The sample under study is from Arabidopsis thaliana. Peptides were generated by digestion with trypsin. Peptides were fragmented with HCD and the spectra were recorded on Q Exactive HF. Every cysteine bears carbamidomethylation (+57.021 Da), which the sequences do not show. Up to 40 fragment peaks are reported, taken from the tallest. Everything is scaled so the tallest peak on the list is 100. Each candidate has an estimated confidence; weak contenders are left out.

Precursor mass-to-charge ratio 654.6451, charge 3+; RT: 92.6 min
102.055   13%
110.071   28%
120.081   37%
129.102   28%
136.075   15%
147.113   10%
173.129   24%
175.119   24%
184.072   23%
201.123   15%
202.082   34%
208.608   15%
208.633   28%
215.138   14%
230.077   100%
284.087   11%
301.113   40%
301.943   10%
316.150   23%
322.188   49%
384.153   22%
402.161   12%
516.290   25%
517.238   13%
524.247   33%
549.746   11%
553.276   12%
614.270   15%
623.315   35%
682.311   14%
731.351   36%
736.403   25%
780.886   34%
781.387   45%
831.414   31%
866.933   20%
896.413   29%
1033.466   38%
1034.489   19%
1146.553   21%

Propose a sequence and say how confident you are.
- NDATVSEVLHDVETYNR, 99%

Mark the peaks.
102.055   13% [E immonium]
110.071   28% [H immonium]
120.081   37% [unknown]
129.102   28% [unknown]
136.075   15% [Y immonium]
147.113   10% [unknown]
173.129   24% [internal TV-CO]
175.119   24% [y1+]
184.072   23% [unknown]
201.123   15% [internal TV]
202.082   34% [a2+]
208.608   15% [unknown]
208.633   28% [unknown]
215.138   14% [unknown]
230.077   100% [b2+]
284.087   11% [b3-NH3+]
301.113   40% [b3+]
301.943   10% [unknown]
316.150   23% [internal VSE]
322.188   49% [unknown]
384.153   22% [b4-H2O+]
402.161   12% [b4+]
516.290   25% [unknown]
517.238   13% [y8++]
524.247   33% [unknown]
549.746   11% [unknown]
553.276   12% [y4+]
614.270   15% [unknown]
623.315   35% [y10++]
682.311   14% [y5+]
731.351   36% [y12++]
736.403   25% [unknown]
780.886   34% [y13++]
781.387   45% [y6+]
831.414   31% [y14++]
866.933   20% [y15++]
896.413   29% [y7+]
1033.466   38% [y8+]
1034.489   19% [unknown]
1146.553   21% [y9+]